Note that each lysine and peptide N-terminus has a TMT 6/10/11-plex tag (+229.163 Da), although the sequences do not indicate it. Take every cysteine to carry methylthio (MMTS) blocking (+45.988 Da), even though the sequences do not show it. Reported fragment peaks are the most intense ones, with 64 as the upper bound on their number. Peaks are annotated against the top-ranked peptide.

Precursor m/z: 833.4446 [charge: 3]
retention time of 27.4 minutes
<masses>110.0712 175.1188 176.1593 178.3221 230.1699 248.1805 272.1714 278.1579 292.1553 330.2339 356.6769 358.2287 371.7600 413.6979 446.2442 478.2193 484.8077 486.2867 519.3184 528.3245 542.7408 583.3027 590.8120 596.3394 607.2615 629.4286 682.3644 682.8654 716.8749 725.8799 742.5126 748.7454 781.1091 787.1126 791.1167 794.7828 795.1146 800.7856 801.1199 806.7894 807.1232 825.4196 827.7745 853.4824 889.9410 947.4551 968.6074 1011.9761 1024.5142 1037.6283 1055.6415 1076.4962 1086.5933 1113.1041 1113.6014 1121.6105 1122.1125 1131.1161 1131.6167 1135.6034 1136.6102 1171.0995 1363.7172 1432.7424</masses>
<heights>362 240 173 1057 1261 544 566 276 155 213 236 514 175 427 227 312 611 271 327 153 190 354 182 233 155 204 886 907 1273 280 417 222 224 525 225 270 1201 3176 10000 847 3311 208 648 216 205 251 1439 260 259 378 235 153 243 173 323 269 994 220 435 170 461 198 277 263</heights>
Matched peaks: 175.1188 is y1+; 272.1714 is y2+; 629.4286 is y3+; 742.5126 is y4+; 371.7600 is y4++; 968.6074 is y6+; 484.8077 is y6++; 1135.6034 is y7+; 358.2287 is b1+; 486.2867 is b2+; 596.3394 is b7++; 1363.7172 is b9+; 682.3644 is b9++; 1037.6283 is y7-H3PO4+; 519.3184 is y7-H3PO4++; 1432.7424 is b10-H3PO4+; 716.8749 is b10-H3PO4++; 330.2339 is a1+; 800.7856 is precursor-H3PO4+++; 827.7745 is precursor-NH3+++; 230.1699 is whole tag; 682.8654 is b9++ iso1
Top candidate: QQSSSSKGDS(+79.97)PELKPR, probability 0.99
Formula: C94[13C]12H180N26[15N]3O37P; Backbone bonds with an ion: 9 of 15; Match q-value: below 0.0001; Order taken from the database: S3-K7, G8-D9, P11-E12

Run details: Material from Mus musculus was analysed. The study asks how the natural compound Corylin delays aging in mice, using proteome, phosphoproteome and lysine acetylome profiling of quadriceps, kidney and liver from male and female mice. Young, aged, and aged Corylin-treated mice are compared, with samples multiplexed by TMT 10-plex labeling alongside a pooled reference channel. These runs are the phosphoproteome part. Sample details: strain: C57BL/6J; material: quadriceps muscle; extract: TiO2 phosphopeptide enrichment (acetyl-lysine flow-through); sex: female; mixed groups: young, aged, aged + Corylin, pooled reference. Protease: trypsin. Acquired on Orbitrap Fusion Lumos.